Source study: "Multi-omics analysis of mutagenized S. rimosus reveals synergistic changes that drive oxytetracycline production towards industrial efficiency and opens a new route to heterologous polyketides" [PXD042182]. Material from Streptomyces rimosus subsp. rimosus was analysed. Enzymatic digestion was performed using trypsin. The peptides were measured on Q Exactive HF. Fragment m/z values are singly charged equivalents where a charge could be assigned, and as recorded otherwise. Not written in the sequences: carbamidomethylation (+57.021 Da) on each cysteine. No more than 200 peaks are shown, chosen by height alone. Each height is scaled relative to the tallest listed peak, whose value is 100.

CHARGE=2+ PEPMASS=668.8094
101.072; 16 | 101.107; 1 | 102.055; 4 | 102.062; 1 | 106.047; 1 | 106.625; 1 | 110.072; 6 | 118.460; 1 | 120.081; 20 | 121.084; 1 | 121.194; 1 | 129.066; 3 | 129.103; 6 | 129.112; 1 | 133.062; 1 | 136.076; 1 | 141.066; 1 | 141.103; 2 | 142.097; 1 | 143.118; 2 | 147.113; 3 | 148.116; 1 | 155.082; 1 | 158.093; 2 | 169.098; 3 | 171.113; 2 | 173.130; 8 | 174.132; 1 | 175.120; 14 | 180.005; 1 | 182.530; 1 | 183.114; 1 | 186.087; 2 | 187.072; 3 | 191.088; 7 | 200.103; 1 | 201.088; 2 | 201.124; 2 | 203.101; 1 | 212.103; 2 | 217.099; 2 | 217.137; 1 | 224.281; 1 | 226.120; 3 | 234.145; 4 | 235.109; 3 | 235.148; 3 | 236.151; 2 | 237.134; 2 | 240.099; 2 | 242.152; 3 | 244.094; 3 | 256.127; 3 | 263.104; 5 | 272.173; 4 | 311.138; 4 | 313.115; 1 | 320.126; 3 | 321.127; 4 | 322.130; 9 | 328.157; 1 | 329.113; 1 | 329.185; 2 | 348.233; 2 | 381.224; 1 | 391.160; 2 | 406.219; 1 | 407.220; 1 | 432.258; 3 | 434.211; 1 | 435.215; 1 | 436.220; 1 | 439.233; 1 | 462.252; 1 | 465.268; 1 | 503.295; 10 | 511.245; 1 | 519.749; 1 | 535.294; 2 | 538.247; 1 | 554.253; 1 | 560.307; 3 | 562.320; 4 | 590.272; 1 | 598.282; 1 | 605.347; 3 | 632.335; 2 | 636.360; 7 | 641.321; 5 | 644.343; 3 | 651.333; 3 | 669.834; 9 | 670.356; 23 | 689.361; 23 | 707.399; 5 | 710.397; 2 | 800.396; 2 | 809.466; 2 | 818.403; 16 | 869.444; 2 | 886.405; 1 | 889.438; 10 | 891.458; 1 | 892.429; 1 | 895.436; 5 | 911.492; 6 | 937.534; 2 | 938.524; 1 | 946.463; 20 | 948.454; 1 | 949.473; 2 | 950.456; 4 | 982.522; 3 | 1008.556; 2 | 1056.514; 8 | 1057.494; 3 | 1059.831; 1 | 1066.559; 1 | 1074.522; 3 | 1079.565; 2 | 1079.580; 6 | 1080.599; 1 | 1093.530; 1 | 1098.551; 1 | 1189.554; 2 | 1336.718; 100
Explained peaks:
101.072	Imm-Q
102.055	Imm-E
120.081	Imm-F
121.084	Imm-F+i
158.093	y1-NH3
175.120	y1
235.109	a2
263.104	b2
329.185	internal AGTV
391.160	b3
432.258	y4
436.220	y9-H2O²⁺
503.295	y5
632.335	y6
689.361	y7
800.396	y8-H2O
818.403	y8
889.438	y9
946.463	y10
1056.514	y11-H2O
1057.494	y11-NH3
1074.522	y11
1189.554	y12
Match: FDQGAEGEAGTVR
Probability: 99%
Alternative assignments: none
Modifications: none; Elemental formula: C55H85N17O22; Explained intensity: 32%; Backbone bonds with an ion: 10 of 12; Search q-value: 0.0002